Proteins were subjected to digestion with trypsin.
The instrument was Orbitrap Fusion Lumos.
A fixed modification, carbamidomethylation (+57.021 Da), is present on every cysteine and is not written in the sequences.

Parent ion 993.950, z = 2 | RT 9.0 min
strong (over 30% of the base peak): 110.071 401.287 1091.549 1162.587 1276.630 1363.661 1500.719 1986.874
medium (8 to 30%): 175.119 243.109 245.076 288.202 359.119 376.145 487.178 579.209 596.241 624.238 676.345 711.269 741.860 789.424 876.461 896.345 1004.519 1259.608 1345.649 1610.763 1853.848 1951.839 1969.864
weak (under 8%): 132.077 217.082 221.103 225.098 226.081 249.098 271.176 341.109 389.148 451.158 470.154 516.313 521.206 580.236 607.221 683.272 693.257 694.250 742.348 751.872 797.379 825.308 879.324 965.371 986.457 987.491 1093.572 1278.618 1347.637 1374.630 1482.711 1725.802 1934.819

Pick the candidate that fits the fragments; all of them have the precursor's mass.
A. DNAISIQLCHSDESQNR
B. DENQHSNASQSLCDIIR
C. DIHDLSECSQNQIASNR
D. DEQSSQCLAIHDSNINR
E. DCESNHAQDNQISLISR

Answer: B
Totals of matched b and y ions: 1 for A, 20 for B, 1 for C, 2 for D and 1 for E.

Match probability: 99%
Matched peaks:
| m/z | ion |
|---|---|
| 110.071 | imm H |
| 175.119 | y1 |
| 217.082 | a2 |
| 225.098 | internal HS |
| 243.109 | internal NQ |
| 245.076 | b2 |
| 271.176 | y2-17 |
| 288.202 | y2 |
| 341.109 | b3-18 |
| 359.119 | b3 |
| 389.148 | internal LCD |
| 401.287 | y3 |
| 470.154 | b4-17 |
| 487.178 | b4 |
| 516.313 | y4 |
| 596.241 | a5 |
| 624.238 | b5 |
| 676.345 | y5 |
| 683.272 | a6 |
| 693.257 | b6-18 |
| 711.269 | b6 |
| 741.860 | y13-18(2+) |
| 742.348 | y13-17(2+) |
| 789.424 | y6 |
| 825.308 | b7 |
| 876.461 | y7 |
| 879.324 | b8-17 |
| 896.345 | b8 |
| 965.371 | b9-18 |
| 987.491 | y8-17 |
| 1004.519 | y8 |
| 1091.549 | y9 |
| 1162.587 | y10 |
| 1259.608 | y11-17 |
| 1276.630 | y11 |
| 1345.649 | y12-18 |
| 1363.661 | y12 |
| 1482.711 | y13-18 |
| 1500.719 | y13 |
| 1610.763 | y14-18 |
| 1725.802 | y15-17 |
| 1853.848 | y16-18 |